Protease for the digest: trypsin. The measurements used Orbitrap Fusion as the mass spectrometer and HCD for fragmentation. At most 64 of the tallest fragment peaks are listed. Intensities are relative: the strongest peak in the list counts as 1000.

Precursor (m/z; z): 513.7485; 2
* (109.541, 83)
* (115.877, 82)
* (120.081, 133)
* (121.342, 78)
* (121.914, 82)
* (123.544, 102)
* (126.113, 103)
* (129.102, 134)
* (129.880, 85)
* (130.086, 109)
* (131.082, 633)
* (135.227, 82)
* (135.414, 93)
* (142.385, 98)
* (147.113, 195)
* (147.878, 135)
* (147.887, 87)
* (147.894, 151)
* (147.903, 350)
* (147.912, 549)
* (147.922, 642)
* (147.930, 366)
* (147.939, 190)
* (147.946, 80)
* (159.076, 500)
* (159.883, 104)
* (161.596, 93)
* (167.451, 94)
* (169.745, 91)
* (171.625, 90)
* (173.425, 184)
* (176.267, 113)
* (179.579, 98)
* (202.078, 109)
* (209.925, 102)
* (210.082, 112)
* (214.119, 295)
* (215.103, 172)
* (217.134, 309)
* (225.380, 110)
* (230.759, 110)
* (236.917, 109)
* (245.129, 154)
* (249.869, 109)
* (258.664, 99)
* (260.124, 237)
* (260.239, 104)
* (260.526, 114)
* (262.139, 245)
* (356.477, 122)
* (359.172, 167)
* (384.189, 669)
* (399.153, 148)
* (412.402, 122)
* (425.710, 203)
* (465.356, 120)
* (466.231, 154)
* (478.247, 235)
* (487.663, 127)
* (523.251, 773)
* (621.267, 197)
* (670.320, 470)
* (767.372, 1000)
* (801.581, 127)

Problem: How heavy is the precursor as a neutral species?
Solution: Neutral mass = 2 × (m/z − 1.00728) = 1025.482 Da.

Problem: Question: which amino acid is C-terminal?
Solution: K, that is, lysine.

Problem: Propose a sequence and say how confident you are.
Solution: SATPFGGFDK
Match probability: 0.99

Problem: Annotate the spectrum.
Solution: y7 767.37; y5 523.25; y7(2+) 384.19; a2 131.08; b2 159.08; y6 670.32; int. PF-CO 217.13; y2 262.14; b3 260.12; y8-H2O(2+) 425.71; int. PFGGFD 621.27; y1 147.11; int. PFGG 359.17; int. PF 245.13; y4 466.23; y1-H2O 129.10; imm F 120.08; y1-NH3 130.09

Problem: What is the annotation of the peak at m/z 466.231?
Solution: The ion observed at m/z 466.231 is y4. It represents the last 4 residues (GFDK), charge 1+.

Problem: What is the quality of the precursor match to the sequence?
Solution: The mass error is +0.6 ppm, as the calculated m/z is 513.7482.

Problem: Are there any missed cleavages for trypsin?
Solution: None.

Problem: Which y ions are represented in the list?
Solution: y1, y2, y4, y5, y6 and y7.